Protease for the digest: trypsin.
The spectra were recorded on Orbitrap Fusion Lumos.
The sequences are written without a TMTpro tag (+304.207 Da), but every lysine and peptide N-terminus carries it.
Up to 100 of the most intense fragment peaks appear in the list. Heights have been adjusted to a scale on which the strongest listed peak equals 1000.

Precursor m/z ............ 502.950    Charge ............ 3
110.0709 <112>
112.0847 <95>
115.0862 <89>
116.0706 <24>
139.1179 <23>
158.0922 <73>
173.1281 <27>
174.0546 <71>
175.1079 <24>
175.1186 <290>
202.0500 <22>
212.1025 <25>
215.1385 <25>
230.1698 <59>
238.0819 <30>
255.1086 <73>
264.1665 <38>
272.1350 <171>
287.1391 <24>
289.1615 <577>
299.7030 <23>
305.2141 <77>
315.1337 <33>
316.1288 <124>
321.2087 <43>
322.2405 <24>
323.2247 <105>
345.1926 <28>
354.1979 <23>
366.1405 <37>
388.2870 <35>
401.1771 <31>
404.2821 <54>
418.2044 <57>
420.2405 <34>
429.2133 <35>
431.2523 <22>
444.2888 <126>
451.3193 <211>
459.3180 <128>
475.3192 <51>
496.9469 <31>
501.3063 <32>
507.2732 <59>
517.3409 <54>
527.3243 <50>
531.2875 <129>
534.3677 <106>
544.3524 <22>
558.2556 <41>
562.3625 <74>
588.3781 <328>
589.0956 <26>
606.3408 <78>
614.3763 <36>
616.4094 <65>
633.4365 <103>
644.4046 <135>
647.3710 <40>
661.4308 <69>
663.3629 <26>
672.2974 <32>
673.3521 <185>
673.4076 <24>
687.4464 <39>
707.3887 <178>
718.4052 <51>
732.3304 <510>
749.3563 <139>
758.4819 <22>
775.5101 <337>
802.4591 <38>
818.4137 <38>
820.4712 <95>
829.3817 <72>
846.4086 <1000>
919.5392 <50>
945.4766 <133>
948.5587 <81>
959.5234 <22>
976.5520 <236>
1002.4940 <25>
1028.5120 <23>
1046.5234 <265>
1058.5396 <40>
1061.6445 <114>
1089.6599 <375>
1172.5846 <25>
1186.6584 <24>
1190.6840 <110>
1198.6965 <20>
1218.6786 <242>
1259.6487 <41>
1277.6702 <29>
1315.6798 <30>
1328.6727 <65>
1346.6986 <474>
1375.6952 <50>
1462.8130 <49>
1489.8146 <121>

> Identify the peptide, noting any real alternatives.
RTVPW[+31.9898]LENR [probable]

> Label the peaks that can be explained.
175.12 y_1, 289.16 y_2, 418.20 y_3, 531.29 y_4, 749.36 y_5, 846.41 y_6, 945.48 y_7, 1046.52 y_8, 562.36 b_2, 661.43 b_3, 758.48 b_4, 976.55 b_5, 1218.68 b_7, 158.09 y_1-17, 272.14 y_2-17, 401.18 y_3-17, 732.33 y_5-17, 829.38 y_6-17, 1028.51 y_8-18, 544.35 b_2-18, 644.40 b_3-17, 959.52 b_5-17, 534.37 a_2, 633.44 a_3, 948.56 a_5, 1190.68 a_7, 496.95 prec-18^3, 316.13 internal PW[+31.9898], 429.21 internal PW[+31.9898]L, 558.26 internal PW[+31.9898]LE, 672.30 internal PW[+31.9898]LEN, 305.21 whole tag

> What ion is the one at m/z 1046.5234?
The peak at m/z 1046.5234 is y_8: the last 8 residues (TVPWLENR), charge 1+.

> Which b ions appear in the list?
b2, b3, b4, b5 and b7.

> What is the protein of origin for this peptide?
Alpha-actinin-3 (Actn3, O88990), residues 305 to 313.